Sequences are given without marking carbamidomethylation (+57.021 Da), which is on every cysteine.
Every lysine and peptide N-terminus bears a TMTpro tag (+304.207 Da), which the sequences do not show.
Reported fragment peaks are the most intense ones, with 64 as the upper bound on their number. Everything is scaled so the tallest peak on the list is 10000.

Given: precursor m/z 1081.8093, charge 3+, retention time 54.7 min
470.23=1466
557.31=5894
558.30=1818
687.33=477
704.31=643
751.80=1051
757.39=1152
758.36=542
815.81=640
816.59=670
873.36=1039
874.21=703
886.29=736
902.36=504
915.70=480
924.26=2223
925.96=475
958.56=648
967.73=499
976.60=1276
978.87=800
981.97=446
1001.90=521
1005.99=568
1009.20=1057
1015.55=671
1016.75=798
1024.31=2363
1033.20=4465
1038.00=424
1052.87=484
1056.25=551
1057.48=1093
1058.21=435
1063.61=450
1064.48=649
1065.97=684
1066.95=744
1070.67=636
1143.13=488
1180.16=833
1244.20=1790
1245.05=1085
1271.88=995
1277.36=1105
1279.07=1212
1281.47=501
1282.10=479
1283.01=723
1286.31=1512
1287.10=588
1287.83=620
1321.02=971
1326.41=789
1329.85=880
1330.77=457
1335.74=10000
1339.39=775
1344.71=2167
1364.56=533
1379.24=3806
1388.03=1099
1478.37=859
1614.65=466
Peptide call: DHFPIEEAEEEDTS(ph)SQEESISPTPR (confidence 45%); alternatively DHFPIEEAEEEDTSS(ph)QEESISPTPR (confidence 40%); alternatively DHFPIEEAEEEDT(ph)SSQEESISPTPR (confidence 10%)
Measured neutral mass: 3242.406 Da
Labelled peaks under the best match: [(470.23, "y4"), (557.31, "y5 or b2"), (704.31, "b3"), (751.80, "b10²⁺"), (757.39, "y7"), (873.36, "b12²⁺"), (924.26, "b13²⁺"), (958.56, "b14-H3PO4²⁺"), (1001.90, "b15-H3PO4²⁺"), (1065.97, "b16-H3PO4²⁺"), (1244.20, "b18²⁺"), (1287.83, "b19²⁺"), (1388.03, "b21²⁺")]

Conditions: Material from Mus musculus was analysed. Experimental condition: strain: Collaborative Cross strains (mixed in multiplex); material: kidney; treatment: fasted 6 hours; extract: Fe-NTA phosphopeptide enrichment; multiplexed samples: male and female mice of 58 Collaborative Cross strains plus pooled reference. Proteolytic enzyme: trypsin. Fragmentation used: CID. The fragment scans are low resolution (about ±0.5 m/z).